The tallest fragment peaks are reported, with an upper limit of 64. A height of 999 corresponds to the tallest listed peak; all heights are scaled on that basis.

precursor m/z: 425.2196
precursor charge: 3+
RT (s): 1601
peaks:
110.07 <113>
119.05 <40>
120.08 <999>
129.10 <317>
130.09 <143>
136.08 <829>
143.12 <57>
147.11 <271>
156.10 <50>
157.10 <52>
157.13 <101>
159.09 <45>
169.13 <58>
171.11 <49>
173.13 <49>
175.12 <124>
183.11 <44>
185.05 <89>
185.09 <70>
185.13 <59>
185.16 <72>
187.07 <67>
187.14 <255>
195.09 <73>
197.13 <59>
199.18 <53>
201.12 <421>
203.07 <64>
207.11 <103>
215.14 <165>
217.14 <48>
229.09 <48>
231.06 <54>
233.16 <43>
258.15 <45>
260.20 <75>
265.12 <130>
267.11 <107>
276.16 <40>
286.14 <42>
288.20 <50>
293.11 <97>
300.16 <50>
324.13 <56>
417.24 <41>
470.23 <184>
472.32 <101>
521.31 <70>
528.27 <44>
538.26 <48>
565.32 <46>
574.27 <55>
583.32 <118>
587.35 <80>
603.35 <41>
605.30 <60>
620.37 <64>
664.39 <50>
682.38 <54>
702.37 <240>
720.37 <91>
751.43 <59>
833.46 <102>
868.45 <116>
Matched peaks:
147.11 y_1
276.16 y_2
207.11 y_3++
470.23 y_4
583.32 y_5
682.38 y_6
868.45 y_8
293.11 b_2
129.10 y_1-H2O
130.09 y_1-NH3
258.15 y_2-H2O
265.12 a_2
286.14 internal GEV
300.16 internal EIG
324.13 internal GHE
110.07 immonium H
136.08 immonium Y
Peptide: YEIGEVIGHEK
ID confidence: high
Molecular formula: C57H88N14O19 | Calculated monoisotopic mass: 1272.6350 Da | Precursor error: +1.5 ppm | Bonds covered: 8 of 10 | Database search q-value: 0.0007

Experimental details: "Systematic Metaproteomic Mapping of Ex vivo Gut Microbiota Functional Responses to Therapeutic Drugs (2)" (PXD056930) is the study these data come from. Sample details: organism: human gut metagenome; material: feces (ex vivo cultured gut microbiota). Cleaved with trypsin. The instrument was Orbitrap Exploris 480, and the fragmentation method was HCD.